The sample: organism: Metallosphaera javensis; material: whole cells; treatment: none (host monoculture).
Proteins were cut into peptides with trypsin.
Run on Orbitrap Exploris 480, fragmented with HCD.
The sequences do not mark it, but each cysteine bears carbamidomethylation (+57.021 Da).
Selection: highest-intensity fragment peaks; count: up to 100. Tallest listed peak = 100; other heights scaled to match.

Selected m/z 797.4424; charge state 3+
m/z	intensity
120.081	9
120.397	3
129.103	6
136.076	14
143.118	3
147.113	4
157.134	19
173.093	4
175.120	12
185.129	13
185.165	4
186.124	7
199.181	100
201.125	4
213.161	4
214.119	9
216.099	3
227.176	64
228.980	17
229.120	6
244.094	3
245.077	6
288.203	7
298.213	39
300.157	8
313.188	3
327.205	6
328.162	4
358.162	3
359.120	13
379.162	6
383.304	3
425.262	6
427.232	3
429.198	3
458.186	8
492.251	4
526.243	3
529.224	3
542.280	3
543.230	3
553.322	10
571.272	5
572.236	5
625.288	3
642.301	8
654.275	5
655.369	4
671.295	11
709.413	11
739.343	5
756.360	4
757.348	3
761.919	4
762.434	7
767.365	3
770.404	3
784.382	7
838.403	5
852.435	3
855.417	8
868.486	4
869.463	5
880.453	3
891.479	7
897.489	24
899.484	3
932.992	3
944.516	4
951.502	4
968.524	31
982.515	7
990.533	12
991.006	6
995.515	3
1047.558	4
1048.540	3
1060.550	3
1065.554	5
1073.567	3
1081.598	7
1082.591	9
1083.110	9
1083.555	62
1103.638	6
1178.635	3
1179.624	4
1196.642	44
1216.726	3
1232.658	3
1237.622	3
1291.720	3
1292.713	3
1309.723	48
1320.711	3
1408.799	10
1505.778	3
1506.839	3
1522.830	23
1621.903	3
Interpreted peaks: 175.120 (y1 +R), 288.203 (y2 +L), 425.262 (y3 +H), 553.322 (y4 +Q), 709.413 (y6 +GV), 897.489 (y8 +TS), 968.524 (y9 +A), 1083.555 (y10 +D), 542.280 (y10++), 1196.642 (y11 +I), 1309.723 (y12 +L), 1408.799 (y13 +V), 1522.830 (y14 +N), 761.919 (y14++), 1621.903 (y15 +V), 932.992 (y17++ +EN), 1082.591 (y20++ +AID), 227.176 (b2 +II), 298.213 (b3 +A), 655.369 (b6 +IDE), 868.486 (b8 +NV), 982.515 (b9 +N), 1081.598 (b10 +V), 880.453 (y8-NH3), 951.502 (y9-NH3), 1065.554 (y10-H2O), 1178.635 (y11-H2O), 1179.624 (y11-NH3), 1291.720 (y12-H2O), 1292.713 (y12-NH3), 1073.567 (y20-H2O++), 199.181 (a2), 157.134 (IA-CO internal), 173.093 (AT internal), 185.129 (IA internal), 185.165 (VL-CO internal), 186.124 (NV-CO internal), 201.125 (ID-CO internal), 213.161 (VL internal), 214.119 (NV internal), 216.099 (EN-CO internal), 229.120 (ID internal), 244.094 (EN internal), 245.077 (DE internal), 300.157 (AID internal), 313.188 (VNV internal), 327.205 (NVL internal), 328.162 (NVN internal), 358.162 (IDE internal), 359.120 (DEN internal), 427.232 (NVNV internal), 429.198 (AIDE internal), 458.186 (DENV internal)
Leading candidate: IIAIDENVNVLIDATSGVQHLR (very strong)
Modifications: none
Theoretical neutral mass: 2389.2965 Da
Mass error: +3.7 ppm
Backbone bonds with an ion: 17 of 21
Observed mass: 2389.305 Da
Residues the ladder does not order: I4-D5, T15-S16, G17-V18